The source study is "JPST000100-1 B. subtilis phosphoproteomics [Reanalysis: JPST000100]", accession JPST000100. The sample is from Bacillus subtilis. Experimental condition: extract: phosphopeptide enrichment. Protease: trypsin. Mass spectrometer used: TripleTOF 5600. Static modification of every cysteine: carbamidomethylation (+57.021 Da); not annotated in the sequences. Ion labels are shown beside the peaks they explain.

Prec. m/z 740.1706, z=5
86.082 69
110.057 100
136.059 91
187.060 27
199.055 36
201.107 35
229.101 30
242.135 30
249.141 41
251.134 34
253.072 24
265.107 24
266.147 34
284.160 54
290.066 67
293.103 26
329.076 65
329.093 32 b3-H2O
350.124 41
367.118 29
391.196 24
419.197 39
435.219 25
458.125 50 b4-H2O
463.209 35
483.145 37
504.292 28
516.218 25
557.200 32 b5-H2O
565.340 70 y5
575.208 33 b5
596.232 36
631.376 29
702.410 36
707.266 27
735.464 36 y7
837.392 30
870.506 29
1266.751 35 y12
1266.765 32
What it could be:
- EGCEVVETDLGEYILQIDDHDPPSHIVAPALHK, 60%
- none of these, 40%